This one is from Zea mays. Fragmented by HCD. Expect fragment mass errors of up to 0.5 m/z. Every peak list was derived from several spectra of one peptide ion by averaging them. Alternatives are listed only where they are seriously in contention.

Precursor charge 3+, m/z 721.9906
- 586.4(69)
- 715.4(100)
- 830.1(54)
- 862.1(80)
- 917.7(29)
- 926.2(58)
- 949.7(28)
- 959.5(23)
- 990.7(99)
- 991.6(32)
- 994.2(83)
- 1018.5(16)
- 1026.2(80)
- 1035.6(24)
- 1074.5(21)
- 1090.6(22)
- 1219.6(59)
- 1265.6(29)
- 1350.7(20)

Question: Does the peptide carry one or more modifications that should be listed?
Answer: Yes - oxidation on M15.

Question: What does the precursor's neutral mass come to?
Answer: In daltons, 2162.950, from (m/z − 1.00728) × 3.

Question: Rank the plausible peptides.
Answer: LAEQAERYEEMVEYM[Oxidation]EK (prob. 0.99)

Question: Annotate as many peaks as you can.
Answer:
  586.4 y4
  715.4 y5
  1074.5 y8
  862.1 y13++
  926.2 y14++
  990.7 y15++
  1026.2 y16++
  1090.6 b9
  1219.6 b10
  1350.7 b11
  917.7 y14-NH3++

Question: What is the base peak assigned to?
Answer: mz=715.4; ion=y5; description=the last 5 residues (EYMEK), charge 1+

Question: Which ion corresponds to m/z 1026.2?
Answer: Peak at m/z 1026.2, assigned y16++: the last 16 residues (AEQAERYEEMVEYMEK), charge 2+.

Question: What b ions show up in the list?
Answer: b9, b10 and b11.

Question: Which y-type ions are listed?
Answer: y4, y5, y8, y13, y14, y15 and y16.